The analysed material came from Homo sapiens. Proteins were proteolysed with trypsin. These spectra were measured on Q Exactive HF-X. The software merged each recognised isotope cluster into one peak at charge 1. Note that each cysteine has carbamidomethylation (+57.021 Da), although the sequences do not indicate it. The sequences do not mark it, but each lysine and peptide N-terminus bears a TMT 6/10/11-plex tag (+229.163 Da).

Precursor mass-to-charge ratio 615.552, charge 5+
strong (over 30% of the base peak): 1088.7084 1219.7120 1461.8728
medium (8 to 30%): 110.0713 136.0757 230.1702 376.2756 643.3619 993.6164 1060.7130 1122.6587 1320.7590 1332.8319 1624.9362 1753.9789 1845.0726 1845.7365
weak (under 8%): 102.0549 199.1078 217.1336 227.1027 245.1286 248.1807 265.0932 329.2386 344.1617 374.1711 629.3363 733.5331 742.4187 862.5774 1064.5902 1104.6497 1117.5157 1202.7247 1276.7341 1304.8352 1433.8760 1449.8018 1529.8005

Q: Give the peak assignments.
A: y1 (376.2756); y2 (733.5331); y3 (862.5774); y4 (993.6164); y5 (1122.6587); y6 (1219.7120); y7 (1320.7590); y8 (1449.8018); b1 (329.2386); b6 (1088.7084); b8 (1332.8319); b9 (1461.8728); b10 (1624.9362); b11 (1753.9789); y5-H2O (1104.6497); a6 (1060.7130); a8 (1304.8352); a9 (1433.8760); internal-TP (199.1078); internal-PF-CO (217.1336); internal-PE (227.1027); internal-PF (245.1286); internal-PFE (374.1711); Imm-E (102.0549); Imm-Y (136.0757); tag ion (230.1702)

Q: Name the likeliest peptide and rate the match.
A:
  VLSTTKPFEYETPEMEKK	very strong

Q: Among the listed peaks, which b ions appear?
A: b1, b6, b8, b9, b10 and b11.

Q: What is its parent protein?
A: Gamma-interferon-inducible protein 16 (IFI16, Q16666), residues 209 to 226.

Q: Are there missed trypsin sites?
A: Total missed: 1 (after K17).